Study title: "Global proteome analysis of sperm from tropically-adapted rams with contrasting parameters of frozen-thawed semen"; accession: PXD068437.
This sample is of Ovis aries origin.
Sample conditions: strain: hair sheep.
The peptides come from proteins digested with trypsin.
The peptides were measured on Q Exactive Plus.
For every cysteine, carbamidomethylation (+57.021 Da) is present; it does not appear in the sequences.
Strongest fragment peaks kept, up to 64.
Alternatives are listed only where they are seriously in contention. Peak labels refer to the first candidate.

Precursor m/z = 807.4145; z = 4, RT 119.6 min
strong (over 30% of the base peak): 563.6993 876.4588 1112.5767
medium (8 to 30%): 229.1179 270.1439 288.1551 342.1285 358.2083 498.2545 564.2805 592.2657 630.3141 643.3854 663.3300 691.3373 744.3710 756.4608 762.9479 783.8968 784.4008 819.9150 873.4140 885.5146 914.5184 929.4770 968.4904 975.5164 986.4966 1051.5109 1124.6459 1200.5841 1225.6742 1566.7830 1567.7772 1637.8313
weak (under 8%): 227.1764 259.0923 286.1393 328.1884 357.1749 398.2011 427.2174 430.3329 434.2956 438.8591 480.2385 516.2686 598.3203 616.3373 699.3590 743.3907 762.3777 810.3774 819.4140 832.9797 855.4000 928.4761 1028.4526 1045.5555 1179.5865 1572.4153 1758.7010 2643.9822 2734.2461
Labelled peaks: y5 = 663.3300, y6 = 810.3774, y13+++ = 480.2385, y14 = 1566.7830, y14++ = 783.8968, y15 = 1637.8313, y15++ = 819.4140, y24++++ = 691.3373, b4 = 592.2657, b20++ = 1179.5865, y14++ 13C = 784.4008, y15++ 13C = 819.9150, y14 13C = 1567.7772
Putative peptide: IWYEHRLIDDM[Oxidation]VAQVLKSSGGFVWACK isolated at M+2
P(correct): 0.25
Measured neutral mass: 3225.629 Da (M+2 peak)